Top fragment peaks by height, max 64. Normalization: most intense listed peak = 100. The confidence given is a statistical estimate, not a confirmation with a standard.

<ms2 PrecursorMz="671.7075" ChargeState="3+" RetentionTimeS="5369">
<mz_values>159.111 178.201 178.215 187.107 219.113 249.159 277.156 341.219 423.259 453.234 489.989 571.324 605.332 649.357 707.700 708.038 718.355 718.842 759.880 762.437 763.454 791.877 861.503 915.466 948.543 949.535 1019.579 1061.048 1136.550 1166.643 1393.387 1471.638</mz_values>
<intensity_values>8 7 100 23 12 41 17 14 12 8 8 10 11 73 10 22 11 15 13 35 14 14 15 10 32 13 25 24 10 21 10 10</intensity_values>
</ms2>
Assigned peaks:
internal SV-CO 159.111
internal SV 187.107
internal FA 219.113
a2 249.159
b2 277.156
y3 423.259
internal TINK[GG] 571.324
b5 605.332
y5 649.357
y6 762.437
y7 861.503
y8 948.543
y9 1019.579
y10 1166.643
Peptide: LYTINK[GG]FASVLPEYLK
Confidence in the match: 0.99
Intensity explained: 52%
Cleavages seen: 9 of 15
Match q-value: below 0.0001
Residues whose order the peaks leave open: L1-Y2, T3-N5, P12-E13, Y14-K16

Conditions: The sample under study is from Homo sapiens. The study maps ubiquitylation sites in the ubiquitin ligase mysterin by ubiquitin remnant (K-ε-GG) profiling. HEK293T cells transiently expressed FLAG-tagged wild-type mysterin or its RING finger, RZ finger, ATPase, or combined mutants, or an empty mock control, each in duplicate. The sample: strain: HEK293T; material: cells; extract: K-ε-GG ubiquitin remnant peptide enrichment. The protease used was trypsin. Instrument used: Orbitrap Fusion Lumos. Fragmentation used: HCD.